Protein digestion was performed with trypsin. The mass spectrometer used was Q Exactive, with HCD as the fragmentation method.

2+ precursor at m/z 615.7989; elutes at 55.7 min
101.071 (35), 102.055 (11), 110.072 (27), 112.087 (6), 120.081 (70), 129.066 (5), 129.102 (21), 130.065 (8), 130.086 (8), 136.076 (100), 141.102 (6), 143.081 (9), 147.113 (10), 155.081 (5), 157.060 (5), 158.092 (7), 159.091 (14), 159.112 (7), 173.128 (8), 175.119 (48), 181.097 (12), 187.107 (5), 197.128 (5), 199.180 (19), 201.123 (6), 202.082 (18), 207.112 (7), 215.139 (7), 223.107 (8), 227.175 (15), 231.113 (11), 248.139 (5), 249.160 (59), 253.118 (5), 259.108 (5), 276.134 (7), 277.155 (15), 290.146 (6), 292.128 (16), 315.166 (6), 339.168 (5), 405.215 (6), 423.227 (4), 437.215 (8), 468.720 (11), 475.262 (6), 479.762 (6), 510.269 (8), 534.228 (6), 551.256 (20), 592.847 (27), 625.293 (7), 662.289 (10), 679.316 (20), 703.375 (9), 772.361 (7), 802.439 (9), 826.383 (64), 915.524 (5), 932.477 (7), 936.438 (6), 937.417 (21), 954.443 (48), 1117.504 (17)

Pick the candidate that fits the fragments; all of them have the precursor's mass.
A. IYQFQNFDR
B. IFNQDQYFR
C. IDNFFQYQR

The answer is A. Ion types: b and y; matched: 11 for A, 2 for B and 2 for C.

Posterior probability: 0.99
Peak assignments: 101.071 (imm Q), 112.087 (imm R-NH3), 120.081 (imm F), 136.076 (imm Y), 158.092 (y1-NH3), 175.119 (y1), 249.160 (a2), 276.134 (y4 2+), 277.155 (b2), 290.146 (y2), 292.128 (int(YQ)), 405.215 (b3), 437.215 (y3), 468.720 (y7-H2O 2+), 534.228 (y4-NH3), 551.256 (y4), 662.289 (y5-NH3), 679.316 (y5), 826.383 (y6), 936.438 (y7-H2O), 937.417 (y7-NH3), 954.443 (y7), 1117.504 (y8)